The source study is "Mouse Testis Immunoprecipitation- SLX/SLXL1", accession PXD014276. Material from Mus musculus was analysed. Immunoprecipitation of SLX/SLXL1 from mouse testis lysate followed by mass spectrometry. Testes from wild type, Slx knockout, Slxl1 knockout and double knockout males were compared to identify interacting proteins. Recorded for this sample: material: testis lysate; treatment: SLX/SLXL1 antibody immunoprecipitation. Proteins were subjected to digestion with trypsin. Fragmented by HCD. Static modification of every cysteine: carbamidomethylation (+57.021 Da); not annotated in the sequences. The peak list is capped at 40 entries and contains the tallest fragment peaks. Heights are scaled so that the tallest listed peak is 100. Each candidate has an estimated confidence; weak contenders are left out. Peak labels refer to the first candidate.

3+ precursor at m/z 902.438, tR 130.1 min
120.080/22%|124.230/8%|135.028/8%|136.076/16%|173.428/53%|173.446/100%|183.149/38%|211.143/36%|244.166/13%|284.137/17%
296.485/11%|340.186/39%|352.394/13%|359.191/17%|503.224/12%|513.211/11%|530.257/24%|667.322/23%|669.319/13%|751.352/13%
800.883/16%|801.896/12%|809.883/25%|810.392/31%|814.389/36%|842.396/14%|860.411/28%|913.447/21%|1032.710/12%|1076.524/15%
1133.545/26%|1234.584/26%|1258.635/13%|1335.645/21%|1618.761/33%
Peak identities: y3 +PDK = 359.191; y5 +GN = 530.257; y6 +H = 667.322; y7 +F = 814.389; y8 +V = 913.447; y9 +Y = 1076.524; y10 +G = 1133.545; y11 +T = 1234.584; y12 +T = 1335.645; y14 +PW = 1618.761; y14++ = 809.883; y15++ +T = 860.411; y14-H2O++ = 800.883; internal IP-CO = 183.149; internal IP = 211.143; internal PW = 284.137; internal PLE = 340.186; imm F = 120.080; imm Y = 136.076; y14++ isotope = 810.392
ID: GGIPLEFGSQTPWTTGYVFHGNPDK
Probability correct: 90%
Other contenders: -
Chemical formula: C125H177N31O37
Intensity explained: 62%
Backbone bonds with an ion: 11 of 24
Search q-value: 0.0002
Species: Mus musculus
Neutral mass: 2704.292 Da
Order taken from the database: G1-Q10, P12-W13, G21-N22, P23-K25